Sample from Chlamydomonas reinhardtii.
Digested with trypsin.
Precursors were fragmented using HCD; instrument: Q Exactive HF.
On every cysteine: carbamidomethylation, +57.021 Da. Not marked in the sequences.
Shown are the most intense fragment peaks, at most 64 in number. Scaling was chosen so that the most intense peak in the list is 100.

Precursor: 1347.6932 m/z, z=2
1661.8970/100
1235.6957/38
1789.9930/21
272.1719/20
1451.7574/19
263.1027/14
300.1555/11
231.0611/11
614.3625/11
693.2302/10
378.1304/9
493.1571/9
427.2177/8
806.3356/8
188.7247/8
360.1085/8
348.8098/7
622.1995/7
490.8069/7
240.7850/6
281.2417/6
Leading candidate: LADFDDEVKPLSEPITMATIGIYR [0.90]
Modifications: none | Chemical formula: C121H192N28O39S | Mass error: +3.6 ppm | Matched intensity: 71% | Cleavages seen: 5 of 23
Marked peaks:
- y15, 1661.8970
- y11, 1235.6957
- y16, 1789.9930
- y13, 1451.7574
- int. DF, 263.1027
- b3, 300.1555
- int. DD, 231.0611
- int. DFD, 378.1304
- int. DFDD, 493.1571
- int. PLSE, 427.2177